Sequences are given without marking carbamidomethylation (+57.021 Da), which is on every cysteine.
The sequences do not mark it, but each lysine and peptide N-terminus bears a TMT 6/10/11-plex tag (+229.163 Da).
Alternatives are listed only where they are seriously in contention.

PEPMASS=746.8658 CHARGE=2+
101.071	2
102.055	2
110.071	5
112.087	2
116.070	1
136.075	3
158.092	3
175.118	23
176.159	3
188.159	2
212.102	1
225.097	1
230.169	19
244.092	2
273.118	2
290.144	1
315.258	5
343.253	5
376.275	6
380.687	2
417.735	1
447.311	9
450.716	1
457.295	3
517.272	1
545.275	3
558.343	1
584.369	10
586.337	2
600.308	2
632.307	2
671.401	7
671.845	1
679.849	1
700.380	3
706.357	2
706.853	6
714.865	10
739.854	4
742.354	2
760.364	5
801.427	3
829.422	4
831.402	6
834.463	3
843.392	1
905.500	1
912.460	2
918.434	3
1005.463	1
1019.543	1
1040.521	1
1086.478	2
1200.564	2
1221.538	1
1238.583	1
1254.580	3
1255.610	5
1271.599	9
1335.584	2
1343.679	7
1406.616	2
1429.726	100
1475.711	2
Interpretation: INENEM(ox)QVDR 99%
PTMs: oxidation on M6; Theoretical neutral mass: 1491.7190 Da; Precursor error: -1.3 ppm; Intensity explained: 30%; Cleavages seen: 8 of 9; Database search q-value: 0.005; From protein: Dystroglycan 1 (NEMVEDRAFT_v1g244701, A7SEJ5); Organism: Nematostella vectensis; Order taken from the database: Q7-V8
Fragment annotation: y1 175.118, y2 290.144, y4 517.272, b1 343.253, b2 457.295, b3 586.337, b4 700.380, b5 829.422, y1-NH3 158.092, y2-NH3 273.118, y5-CH4SO 600.308, y7-CH4SO 843.392, y9-CH4SO 1086.478, b6-CH4SO 912.460, b7-CH4SO 1040.521, a1 315.258, a3 558.343, a5 801.427, parent-CH4SO++ 714.865, imm(Q) 101.071, imm(E) 102.055, imm(R-NH3) 112.087, intact tag 230.169

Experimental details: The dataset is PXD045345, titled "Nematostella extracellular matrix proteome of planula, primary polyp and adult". The specimen is from Nematostella vectensis. Conditions of this sample: material: decellularized mesoglea (extracellular matrix). The enzyme used for digestion was trypsin. Instrument for these spectra: Q Exactive.